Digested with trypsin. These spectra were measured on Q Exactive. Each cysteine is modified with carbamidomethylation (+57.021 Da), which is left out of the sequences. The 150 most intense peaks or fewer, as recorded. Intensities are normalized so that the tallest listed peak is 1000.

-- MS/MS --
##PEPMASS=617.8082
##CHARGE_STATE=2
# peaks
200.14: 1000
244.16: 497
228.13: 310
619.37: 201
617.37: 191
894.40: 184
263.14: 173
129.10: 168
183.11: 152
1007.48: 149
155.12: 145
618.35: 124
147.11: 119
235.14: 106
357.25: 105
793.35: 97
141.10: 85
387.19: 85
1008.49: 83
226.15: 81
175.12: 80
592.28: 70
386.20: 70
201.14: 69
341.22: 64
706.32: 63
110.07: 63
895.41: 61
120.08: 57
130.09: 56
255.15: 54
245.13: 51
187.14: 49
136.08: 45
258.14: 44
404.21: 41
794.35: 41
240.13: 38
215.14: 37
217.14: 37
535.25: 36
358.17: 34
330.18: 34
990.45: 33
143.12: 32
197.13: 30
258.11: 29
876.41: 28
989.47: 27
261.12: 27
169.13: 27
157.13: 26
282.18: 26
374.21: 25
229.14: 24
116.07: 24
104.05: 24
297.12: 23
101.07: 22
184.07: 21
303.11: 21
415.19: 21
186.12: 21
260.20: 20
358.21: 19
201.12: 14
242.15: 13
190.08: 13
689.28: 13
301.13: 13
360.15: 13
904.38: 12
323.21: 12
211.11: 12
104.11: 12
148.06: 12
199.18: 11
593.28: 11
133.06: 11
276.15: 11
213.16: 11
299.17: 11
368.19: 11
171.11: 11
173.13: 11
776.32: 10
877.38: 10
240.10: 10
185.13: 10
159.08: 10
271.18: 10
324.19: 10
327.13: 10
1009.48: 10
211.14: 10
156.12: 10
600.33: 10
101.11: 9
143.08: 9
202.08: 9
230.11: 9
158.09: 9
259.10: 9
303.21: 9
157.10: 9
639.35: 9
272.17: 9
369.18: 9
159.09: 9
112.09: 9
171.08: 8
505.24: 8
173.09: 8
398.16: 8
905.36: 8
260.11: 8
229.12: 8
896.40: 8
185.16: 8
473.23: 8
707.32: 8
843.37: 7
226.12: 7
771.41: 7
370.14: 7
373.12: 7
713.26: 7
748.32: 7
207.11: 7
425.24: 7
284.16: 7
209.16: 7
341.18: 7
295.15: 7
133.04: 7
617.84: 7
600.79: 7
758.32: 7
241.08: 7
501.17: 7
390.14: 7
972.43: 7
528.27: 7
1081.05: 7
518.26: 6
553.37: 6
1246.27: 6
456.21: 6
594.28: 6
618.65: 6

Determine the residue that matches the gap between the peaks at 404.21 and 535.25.
The difference is 131.04, which corresponds to methionine (M), residue mass 131.04.

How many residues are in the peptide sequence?
Its length is 11 residues.

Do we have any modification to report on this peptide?
No modifications to list.

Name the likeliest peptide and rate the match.
NILTSNGMQEK
Chance of being right: 99%

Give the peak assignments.
101.07 is immonium Q, 101.11 is immonium K, 104.05 is immonium M, 129.10 is y1-H2O, 130.09 is y1-NH3, 147.11 is y1, 184.07 is int. SN-H2O, 187.14 is int. LT-CO, 197.13 is int. LT-H2O, 200.14 is a2, 201.14 is a2 isotope, 202.08 is int. SN, 211.11 is b2-NH3, 215.14 is int. LT, 228.13 is b2, 229.14 is b2 isotope, 230.11 is int. QE-CO, 240.10 is int. QE-H2O, 258.11 is int. QE, 258.14 is y2-H2O, 259.10 is int. SNG, 260.11 is int. MQ, 276.15 is y2, 303.11 is int. NGM, 323.21 is b3-H2O, 324.19 is b3-NH3, 341.22 is b3, 360.15 is int. TSNG, 386.20 is y3-H2O, 387.19 is y3-NH3, 404.21 is y3, 425.24 is b4-NH3, 535.25 is y4, 592.28 is y5, 593.28 is y5 isotope, 594.28 is y5 2nd isotope, 706.32 is y6, 707.32 is y6 isotope, 776.32 is y7-NH3, 793.35 is y7, 794.35 is y7 isotope, 877.38 is y8-NH3, 894.40 is y8, 895.41 is y8 isotope, 989.47 is y9-H2O, 990.45 is y9-NH3, 1007.48 is y9, 1008.49 is y9 isotope